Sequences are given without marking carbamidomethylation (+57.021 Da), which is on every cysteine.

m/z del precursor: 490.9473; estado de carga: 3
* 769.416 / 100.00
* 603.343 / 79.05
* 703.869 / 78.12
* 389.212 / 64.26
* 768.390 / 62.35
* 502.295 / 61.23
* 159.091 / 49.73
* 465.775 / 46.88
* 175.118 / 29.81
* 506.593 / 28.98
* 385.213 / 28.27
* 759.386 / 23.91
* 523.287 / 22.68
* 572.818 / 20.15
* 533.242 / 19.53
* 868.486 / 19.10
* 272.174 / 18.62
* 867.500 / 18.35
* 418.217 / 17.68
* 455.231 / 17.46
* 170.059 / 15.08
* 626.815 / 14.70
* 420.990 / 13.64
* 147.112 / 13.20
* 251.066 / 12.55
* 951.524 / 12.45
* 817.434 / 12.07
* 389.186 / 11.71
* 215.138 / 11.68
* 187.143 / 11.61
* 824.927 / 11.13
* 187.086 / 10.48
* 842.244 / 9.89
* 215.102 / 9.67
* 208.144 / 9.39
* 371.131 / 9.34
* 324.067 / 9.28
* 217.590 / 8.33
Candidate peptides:
* LGRLDVDVTLVDR - confident, 99%
Formula: C63H111N19O21
Mass error: -0.1 ppm
Explained intensity: 43%
Bond coverage: 6 of 12
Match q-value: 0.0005
Measured neutral mass: 1469.820 Da
Explained peaks:
mz,ion
175.12,y1
187.14,internal TL-CO
215.10,internal DV
215.14,internal TL
385.21,b7++
389.21,y3
502.30,y4
603.34,y5
769.42,b7
817.43,y7
868.49,b8
951.52,b9-H2O

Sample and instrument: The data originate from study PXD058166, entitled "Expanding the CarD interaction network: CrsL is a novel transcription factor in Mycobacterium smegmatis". Organism: Mycolicibacterium smegmatis. Recorded for this sample: material: cells; genotype: CarD-FLAG; treatment: anhydrotetracycline induction; dose: 1 ng/mL anhydrotetracycline; time: stationary phase (24 h); medium: Middlebrook 7H9 with 0.2% glycerol and 0.05% Tween 80; extract: anti-FLAG immunoprecipitation eluate. Digestion: trypsin. Instrument used: Orbitrap Fusion Lumos. Fragmentation used: HCD.